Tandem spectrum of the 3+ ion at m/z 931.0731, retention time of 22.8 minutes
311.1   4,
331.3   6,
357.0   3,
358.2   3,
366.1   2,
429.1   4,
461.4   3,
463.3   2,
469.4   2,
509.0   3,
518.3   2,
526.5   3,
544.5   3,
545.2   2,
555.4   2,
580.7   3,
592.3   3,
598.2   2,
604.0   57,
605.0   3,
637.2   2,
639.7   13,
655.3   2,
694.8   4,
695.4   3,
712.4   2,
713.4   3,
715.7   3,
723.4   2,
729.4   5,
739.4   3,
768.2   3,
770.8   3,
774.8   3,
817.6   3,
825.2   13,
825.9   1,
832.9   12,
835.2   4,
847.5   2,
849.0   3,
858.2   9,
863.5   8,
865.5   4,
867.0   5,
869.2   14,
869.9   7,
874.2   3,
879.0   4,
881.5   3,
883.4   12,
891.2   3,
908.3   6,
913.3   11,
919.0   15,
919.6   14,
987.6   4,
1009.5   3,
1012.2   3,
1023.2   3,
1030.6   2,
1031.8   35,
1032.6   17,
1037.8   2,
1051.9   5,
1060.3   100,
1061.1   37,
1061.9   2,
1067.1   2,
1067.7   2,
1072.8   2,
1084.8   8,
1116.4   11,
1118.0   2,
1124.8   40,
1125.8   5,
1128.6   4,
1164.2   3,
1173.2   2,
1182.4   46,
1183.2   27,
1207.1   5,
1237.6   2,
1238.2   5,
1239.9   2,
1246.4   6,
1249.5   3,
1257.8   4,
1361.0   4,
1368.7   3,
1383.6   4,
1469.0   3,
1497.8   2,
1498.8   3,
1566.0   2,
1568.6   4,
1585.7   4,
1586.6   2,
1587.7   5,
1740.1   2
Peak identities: {"331.3": "y2+", "729.4": "y6+", "858.2": "y7+", "604.0": "y11++", "639.7": "y12++", "739.4": "y14++", "883.4": "y17++", "1031.8": "y20++", "1060.3": "y21++", "1182.4": "y23++", "869.2": "y26+++", "429.1": "b5+", "1128.6": "b12+", "1585.7": "b17+", "825.2": "y24-H2O+++", "863.5": "y26-NH3+++ or y26-H2O+++", "1124.8": "y22++ or b24++", "1586.6": "b17+ isotope"}
Proposed sequence: ADGGQDEGPEATEGAEAPGPPEGEPDRR, probability 99%
Formula: C112H171N35O49; Calculated monoisotopic mass: 2790.1965 Da; Mass error: +0.4 ppm; Intensity explained: 50%; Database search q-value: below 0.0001; Order taken from the database: A1-D2, G3-Q5, D6-E7, P9-A11, E13-G14, A15-E16, P18-P21, G23-D26

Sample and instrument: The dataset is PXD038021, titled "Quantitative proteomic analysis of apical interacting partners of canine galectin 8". Sampled organism(s): Canis lupus familiaris. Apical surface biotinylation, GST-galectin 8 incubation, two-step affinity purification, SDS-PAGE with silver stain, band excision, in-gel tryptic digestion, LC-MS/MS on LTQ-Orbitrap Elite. The sample was digested using trypsin. MS instrument: LTQ Orbitrap Elite | fragmentation: CID. Fragments were measured at unit resolution, so match them within 0.5 m/z.